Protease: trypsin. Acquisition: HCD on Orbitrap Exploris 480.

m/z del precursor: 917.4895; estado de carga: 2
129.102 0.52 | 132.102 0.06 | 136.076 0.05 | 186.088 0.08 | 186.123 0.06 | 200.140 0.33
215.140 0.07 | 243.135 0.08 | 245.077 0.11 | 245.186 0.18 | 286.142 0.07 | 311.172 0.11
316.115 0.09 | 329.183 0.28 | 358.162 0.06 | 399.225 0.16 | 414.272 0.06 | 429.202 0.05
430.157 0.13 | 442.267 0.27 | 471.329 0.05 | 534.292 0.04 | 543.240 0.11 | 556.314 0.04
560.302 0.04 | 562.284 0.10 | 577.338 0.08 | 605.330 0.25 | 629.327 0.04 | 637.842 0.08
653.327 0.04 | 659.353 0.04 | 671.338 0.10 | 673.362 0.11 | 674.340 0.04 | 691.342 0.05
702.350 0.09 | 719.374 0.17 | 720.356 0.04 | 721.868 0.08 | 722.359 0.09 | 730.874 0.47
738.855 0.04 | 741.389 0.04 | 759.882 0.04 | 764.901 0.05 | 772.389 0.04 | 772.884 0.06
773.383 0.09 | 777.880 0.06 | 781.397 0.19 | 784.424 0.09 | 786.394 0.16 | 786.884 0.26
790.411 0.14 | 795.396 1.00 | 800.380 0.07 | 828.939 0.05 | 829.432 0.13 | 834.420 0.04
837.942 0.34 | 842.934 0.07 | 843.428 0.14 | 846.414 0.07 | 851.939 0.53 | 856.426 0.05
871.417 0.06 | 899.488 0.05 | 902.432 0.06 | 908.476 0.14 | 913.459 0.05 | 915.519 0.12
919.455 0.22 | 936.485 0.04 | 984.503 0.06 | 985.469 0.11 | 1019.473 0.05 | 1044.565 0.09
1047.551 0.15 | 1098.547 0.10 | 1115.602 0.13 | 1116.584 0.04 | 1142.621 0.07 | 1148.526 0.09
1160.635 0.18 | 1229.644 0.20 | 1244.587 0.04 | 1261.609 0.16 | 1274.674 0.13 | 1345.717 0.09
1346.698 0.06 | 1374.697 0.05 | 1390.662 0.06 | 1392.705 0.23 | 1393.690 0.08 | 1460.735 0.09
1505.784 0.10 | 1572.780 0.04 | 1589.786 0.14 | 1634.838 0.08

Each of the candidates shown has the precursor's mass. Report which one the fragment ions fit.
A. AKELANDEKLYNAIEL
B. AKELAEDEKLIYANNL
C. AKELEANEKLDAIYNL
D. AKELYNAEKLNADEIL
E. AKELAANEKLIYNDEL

The answer is D.

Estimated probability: 99%
Assignments:
y1	132.102
immonium Y	136.076
NA internal	186.088
b2	200.140
EL-CO internal	215.140
EL internal	243.135
DE internal	245.077
y2	245.186
b3-H2O	311.172
ADE internal	316.115
b3	329.183
DEI internal	358.162
a4	414.272
ADEI internal	429.202
NADE internal	430.157
b4	442.267
KELY internal	534.292
a5	577.338
b5	605.330
b11-NH3(2+)	629.327
b11(2+)	637.842
b12(2+)	673.362
y6	674.340
b6-NH3	702.350
b6	719.374
b13-H2O(2+)	721.868
b13-NH3(2+)	722.359
b13(2+)	730.874
b7-NH3	773.383
b14-H2O(2+)	786.394
b14-NH3(2+)	786.884
b7	790.411
b14(2+)	795.396
b15-H2O(2+)	842.934
b15-NH3(2+)	843.428
b15(2+)	851.939
b8-NH3	902.432
p-H2O(2+)	908.476
y8	915.519
b8	919.455
y9	1044.565
b9	1047.551
y10	1115.602
b10-H2O	1142.621
b10	1160.635
y11	1229.644
b11	1274.674
b12	1345.717
y12-H2O	1374.697
y12	1392.705
b13	1460.735
y13	1505.784
b14	1589.786
y14	1634.838